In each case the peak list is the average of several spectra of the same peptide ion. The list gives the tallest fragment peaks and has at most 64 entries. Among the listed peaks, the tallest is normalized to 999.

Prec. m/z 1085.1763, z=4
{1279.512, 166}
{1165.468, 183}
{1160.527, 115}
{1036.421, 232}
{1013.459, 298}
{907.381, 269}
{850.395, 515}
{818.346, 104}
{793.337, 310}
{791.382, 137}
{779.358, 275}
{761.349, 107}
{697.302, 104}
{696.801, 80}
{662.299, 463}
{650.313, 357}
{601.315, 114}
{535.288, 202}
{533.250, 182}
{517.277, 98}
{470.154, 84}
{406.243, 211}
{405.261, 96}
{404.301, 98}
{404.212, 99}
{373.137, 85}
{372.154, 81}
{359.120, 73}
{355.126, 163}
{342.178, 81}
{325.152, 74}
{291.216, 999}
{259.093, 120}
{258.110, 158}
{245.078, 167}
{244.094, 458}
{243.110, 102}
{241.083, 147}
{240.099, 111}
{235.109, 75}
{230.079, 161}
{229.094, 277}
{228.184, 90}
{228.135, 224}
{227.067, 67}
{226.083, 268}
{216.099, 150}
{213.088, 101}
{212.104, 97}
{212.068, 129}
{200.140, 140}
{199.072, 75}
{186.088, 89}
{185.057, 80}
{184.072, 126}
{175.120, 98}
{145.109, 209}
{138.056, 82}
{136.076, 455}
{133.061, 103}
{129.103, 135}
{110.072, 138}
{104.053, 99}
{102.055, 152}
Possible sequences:
* (+144.10)-MQEEMNEENLNEMQNEDNEEQGS(+79.97)NSFYAEDEDK(+144.10) [50%]
* (+144.10)-MQEEMNEENLNEMQNEDNEEQGSNS(+79.97)FYAEDEDK(+144.10) [45%]
Peak annotations, assuming the first:
102.055	immonium E
104.053	immonium M
136.076	immonium Y
145.109	tag ion
186.088	internal QG
200.140	internal NL-CO
216.099	internal NE-CO
226.083	internal NE-H2O
227.067	internal ED-H2O
228.135	internal NL
230.079	internal DN
235.109	internal SF
240.099	internal QE-H2O
241.083	internal EE-H2O
243.110	internal QN
244.094	internal NE
245.078	internal ED
258.110	internal QE
259.093	internal EE
291.216	y1
342.178	internal NLN
355.126	internal NEE-H2O
359.120	internal NED
372.154	internal QNE
373.137	internal NEE
404.212	b2
406.243	y2
517.277	y3-H2O
533.250	b3
535.288	y3
650.313	y4
662.299	b4
761.349	y5-H2O
779.358	y5
793.337	b5
850.395	y6
907.381	b6
1013.459	y7
1036.421	b7
1160.527	y8
1165.468	b8
1279.512	b9

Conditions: The biological material was derived from Plasmodium falciparum. The fragmentation method was HCD.